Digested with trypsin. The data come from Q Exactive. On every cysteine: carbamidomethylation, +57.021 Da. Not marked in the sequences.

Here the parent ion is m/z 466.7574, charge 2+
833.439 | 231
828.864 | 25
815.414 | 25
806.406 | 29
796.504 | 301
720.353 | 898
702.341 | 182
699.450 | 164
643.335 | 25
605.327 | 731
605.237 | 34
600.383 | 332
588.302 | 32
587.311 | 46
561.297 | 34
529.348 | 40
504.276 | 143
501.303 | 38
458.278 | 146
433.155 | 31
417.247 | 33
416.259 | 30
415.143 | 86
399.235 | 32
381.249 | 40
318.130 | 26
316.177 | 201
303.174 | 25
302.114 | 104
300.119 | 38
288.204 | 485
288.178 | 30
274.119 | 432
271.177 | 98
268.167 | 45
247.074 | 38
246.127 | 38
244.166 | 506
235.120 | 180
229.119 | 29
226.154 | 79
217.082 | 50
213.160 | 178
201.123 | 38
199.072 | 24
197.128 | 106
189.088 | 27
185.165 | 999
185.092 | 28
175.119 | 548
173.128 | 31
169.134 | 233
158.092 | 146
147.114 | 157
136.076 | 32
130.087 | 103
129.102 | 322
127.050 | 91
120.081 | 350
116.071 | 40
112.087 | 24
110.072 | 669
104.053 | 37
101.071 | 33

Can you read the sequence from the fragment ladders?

Taking the precursor at m/z 466.7574 with its charge of 2+, we get a neutral mass of 931.500 Da.

With water plus a proton (19.018) as the starting point, the y ladder from the C-terminus reads:
y1 175.119: +156.101 = R
y2 288.204: +113.085 = L/I
y3 417.247: +129.043 = E
y4 504.276: +87.029 = S
y5 605.327: +101.051 = T
y6 720.353: +115.026 = D
y7 833.439: +113.086 = L/I
Last y -> MH+ (whole peptide): 99.07 = V

The matching peptide is VLDTSEIR; 931.497 Da is its calculated mass. Note that the steps do not separate L from I.

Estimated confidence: confident, 99%
Fragment matches: {"112.087": "imm R-NH3", "158.092": "y1-NH3", "175.119": "y1", "185.165": "a2", "189.088": "TS internal", "199.072": "DT-H2O internal", "201.123": "LD-CO internal", "213.160": "b2", "217.082": "DT internal", "229.119": "LD internal", "271.177": "y2-NH3", "288.204": "y2", "300.119": "TSE-H2O internal", "318.130": "TSE internal", "399.235": "y3-H2O", "417.247": "y3", "433.155": "DTSE internal", "504.276": "y4", "587.311": "y5-H2O", "588.302": "y5-NH3", "605.327": "y5", "702.341": "y6-H2O", "720.353": "y6", "833.439": "y7"}